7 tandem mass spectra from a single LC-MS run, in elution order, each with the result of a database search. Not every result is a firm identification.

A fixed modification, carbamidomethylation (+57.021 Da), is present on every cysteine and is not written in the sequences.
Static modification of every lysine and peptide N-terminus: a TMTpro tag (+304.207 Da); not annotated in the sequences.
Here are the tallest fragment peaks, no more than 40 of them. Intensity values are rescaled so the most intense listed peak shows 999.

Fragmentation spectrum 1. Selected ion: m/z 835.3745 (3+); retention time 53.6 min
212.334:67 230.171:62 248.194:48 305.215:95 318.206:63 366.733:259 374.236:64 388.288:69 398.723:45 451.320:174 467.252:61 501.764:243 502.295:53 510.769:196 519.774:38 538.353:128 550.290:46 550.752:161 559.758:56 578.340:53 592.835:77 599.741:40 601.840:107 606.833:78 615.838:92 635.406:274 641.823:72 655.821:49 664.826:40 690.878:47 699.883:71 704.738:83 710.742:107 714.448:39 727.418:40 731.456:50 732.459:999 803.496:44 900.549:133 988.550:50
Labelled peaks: 451.320: y_1+ +K | 538.353: y_2+ +S | 635.406: y_3+ +P | 318.206: y_3++ | 732.459: y_4+ +P | 366.733: y_4++ | 803.496: y_5+ +A | 900.549: y_6+ +P | 714.448: y_4-H2O+ | 502.295: b_2-H3PO4+ | 305.215: intact tag
Peptide candidates: {"S[Phospho]QS[Phospho]RS[Phospho]HS[Phospho]PLPAPPSK": 0.95}
Chemical formula: C83[13C]14H164N24[15N]4O40P4
Precursor error: +2.2 ppm
Bond coverage: 6 of 14
Protein: Serine/arginine-rich splicing factor 6 (Srsf6, Q3TWW8)
Taxon: Mus musculus
Residues whose order the peaks leave open: S1-L9

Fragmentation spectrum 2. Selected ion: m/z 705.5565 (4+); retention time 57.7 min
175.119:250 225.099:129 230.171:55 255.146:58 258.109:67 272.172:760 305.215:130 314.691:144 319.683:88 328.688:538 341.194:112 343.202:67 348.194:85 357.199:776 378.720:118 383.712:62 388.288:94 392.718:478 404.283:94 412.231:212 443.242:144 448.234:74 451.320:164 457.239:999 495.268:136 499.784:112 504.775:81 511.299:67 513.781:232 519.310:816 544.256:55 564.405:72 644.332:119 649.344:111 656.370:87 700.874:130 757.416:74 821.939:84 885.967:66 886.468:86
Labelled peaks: 451.320: y_1+ +K | 348.194: y_3++ +DE | 383.712: y_4++ +A | 448.234: y_5++ +E | 404.283: b_1+ +V
Peptide candidates: {"VFDDDS[Phospho]DDIEEEEEADEK selected as M+2": 0.30, "anything else": 0.70}

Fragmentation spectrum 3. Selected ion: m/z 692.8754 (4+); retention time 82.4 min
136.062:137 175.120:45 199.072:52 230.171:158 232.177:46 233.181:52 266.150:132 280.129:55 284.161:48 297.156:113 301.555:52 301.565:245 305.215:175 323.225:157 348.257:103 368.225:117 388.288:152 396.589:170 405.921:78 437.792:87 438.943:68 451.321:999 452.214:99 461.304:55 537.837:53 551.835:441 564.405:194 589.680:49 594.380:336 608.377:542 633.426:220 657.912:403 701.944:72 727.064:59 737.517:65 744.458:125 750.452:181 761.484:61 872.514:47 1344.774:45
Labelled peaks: 451.321: y_1+ +K | 564.405: y_2+ +L | 737.517: b_1+ +K | 437.792: b_2++ +H | 551.835: b_6++ | 368.225: b_6+++ | 608.377: b_7++ +I | 405.921: b_7+++ | 657.912: b_8++ +V | 438.943: b_8+++ | 750.452: b_10++ +AN | 633.426: y_3-H3PO4+ | 761.484: y_4-H3PO4+ | 305.215: intact tag
Peptide candidates: {"KHGGGGIVANLS[Phospho]EQS[Phospho]LK selected as M+1": 0.99}
Chemical formula: C96[13C]21H200N26[15N]6O39P2
Bond coverage: 8 of 16
Protein: Protein phosphatase 1 regulatory subunit 7 (Ppp1r7, Q3UM45)
Taxon: Mus musculus
Residues whose order the peaks leave open: A9-N10, L11-S15

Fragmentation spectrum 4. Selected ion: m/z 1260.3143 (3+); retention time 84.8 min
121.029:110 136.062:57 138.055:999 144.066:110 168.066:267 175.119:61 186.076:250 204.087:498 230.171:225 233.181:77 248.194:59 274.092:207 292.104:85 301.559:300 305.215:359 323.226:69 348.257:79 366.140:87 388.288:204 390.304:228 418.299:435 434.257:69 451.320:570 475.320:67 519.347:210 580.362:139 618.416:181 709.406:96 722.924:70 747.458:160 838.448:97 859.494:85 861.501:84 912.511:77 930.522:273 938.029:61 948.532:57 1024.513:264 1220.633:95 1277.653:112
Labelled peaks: 451.320: y_1+ +K | 580.362: y_2+ +E | 709.406: y_3+ +E | 838.448: y_4+ +E | 1024.513: y_6+ +GE | 1220.633: y_8+ +PV | 1277.653: y_9+ +G | 418.299: b_1+ +L | 519.347: b_2+ +T | 618.416: b_3+ +V | 747.458: b_4+ +E | 861.501: b_5+ +N | 930.522: b_6-H3PO4+ | 938.029: b_12-H3PO4++ | 390.304: a_1+ | 305.215: intact tag
Peptide candidates: {"LTVENS[Phospho]PKQETGITEGQGPVGEEEEK selected as M+1": 0.45, "LTVENSPKQET[Phospho]GITEGQGPVGEEEEK selected as M+1": 0.45, "LTVENSPKQETGIT[Phospho]EGQGPVGEEEEK selected as M+1": 0.05}
Same sequence; the site is what is uncertain.
Protein: Density-regulated protein (Denr, Q9CQJ6)
Taxon: Mus musculus

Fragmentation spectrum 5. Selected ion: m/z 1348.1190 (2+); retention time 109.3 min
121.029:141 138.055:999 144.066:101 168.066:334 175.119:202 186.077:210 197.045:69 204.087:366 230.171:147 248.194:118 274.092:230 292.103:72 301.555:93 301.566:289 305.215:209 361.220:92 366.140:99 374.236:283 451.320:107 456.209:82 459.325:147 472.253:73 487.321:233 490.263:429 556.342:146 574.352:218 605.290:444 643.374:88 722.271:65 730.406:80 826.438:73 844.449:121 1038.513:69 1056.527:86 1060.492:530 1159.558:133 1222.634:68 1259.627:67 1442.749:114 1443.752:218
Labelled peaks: 175.119: y_1+ +R | 361.220: y_3+ +VS | 490.263: y_4+ +E | 605.290: y_5+ +D | 1060.492: y_10+ | 1159.558: y_11+ +V | 1442.749: y_14+ +LAV | 472.253: y_4-H2O+ | 487.321: b_2-H3PO4+ | 574.352: b_3-H3PO4+ | 456.209: int. PGSVD | 305.215: intact tag | 1443.752: y_14+ isotope
Peptide candidates: {"S[Phospho]ISSS[Phospho]NPDLAVVPGSVDDEVSR selected as M+1": 0.45, "S[Phospho]ISS[Phospho]SNPDLAVVPGSVDDEVSR selected as M+1": 0.40, "anything else": 0.15}
Same sequence; the site is what is uncertain.

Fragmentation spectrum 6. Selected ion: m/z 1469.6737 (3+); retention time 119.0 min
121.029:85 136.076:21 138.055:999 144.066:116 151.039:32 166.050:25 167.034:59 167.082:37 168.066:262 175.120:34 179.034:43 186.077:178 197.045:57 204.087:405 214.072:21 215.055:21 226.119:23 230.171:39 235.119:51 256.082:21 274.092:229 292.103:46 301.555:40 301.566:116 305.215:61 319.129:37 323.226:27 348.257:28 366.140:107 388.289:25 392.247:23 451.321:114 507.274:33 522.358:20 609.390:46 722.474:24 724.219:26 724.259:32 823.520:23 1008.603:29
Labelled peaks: none made
Peptide candidates: no peptide assigned

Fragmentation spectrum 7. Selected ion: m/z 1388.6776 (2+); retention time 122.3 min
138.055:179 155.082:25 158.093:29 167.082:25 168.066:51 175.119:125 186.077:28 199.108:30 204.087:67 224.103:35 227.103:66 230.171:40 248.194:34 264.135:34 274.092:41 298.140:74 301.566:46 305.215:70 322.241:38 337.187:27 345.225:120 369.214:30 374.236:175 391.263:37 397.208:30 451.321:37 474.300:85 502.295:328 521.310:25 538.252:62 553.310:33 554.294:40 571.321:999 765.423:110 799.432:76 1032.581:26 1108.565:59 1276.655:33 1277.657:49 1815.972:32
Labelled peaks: 175.119: y_1+ +R | 345.225: y_3+ +AV | 571.321: y_5+ +PE | 799.432: y_7+ +LD | 1108.565: y_10+ +PPD | 1276.655: y_12+ +PA | 158.093: y_1-NH3+ | 553.310: y_5-H2O+ | 554.294: y_5-NH3+ | 502.295: b_2-H3PO4+ | 155.082: int. PG | 199.108: int. PE-CO | 227.103: int. PE | 298.140: int. PEA | 397.208: int. PEAV | 538.252: int. PPDLD | 305.215: intact tag | 1277.657: y_12+ isotope
Peptide candidates: {"S[Phospho]QPPSPGLIAS[Phospho]PAPPDLDPEAVR selected as M+1": 0.55, "S[Phospho]QPPS[Phospho]PGLIASPAPPDLDPEAVR selected as M+1": 0.30, "anything else": 0.15}
Same sequence; the site is what is uncertain.
Protein: Rootletin (Crocc, Q8CJ40)
Taxon: Mus musculus

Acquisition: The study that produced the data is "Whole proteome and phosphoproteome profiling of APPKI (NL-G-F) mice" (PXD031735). The sample material stems from Mus musculus. The protease used was trypsin. Acquired on Q Exactive HF with HCD.